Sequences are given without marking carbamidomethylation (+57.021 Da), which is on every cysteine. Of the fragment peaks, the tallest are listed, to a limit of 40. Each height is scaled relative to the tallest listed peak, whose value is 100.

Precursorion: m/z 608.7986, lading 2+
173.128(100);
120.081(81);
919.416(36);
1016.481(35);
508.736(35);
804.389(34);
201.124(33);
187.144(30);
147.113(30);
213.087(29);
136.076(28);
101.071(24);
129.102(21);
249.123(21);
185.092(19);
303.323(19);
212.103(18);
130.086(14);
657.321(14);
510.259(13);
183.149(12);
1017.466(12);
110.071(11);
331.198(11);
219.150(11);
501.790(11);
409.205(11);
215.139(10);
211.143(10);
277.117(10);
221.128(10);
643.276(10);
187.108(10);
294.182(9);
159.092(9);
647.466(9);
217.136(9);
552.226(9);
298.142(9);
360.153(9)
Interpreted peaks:
ion	m/z
y1+ +K	147.113
y3+ +FD	409.205
y4+ +T	510.259
y5+ +F	657.321
y6+ +F	804.389
y7+ +D	919.416
y8+ +P	1016.481
y8++	508.736
b2+ +SL	201.124
y1-H2O+	129.102
y1-NH3+	130.086
a2+	173.128
int(LP-CO)	183.149
int(PD-CO)	185.092
int(LP)	211.143
int(PD)	213.087
int(FT-CO)	221.128
int(FT)	249.123
int(PDF)	360.153
imm(F)	120.081
Rank 1: SLPDFFTFDK [confident, 99%]
PTMs: none
Elemental formula: C59H81N11O17
Calculated mass: 1215.5812 Da
Mass error: +1.2 ppm
Cleavages seen: 7 of 9

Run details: Proteins were subjected to digestion with trypsin. Frag. method: HCD.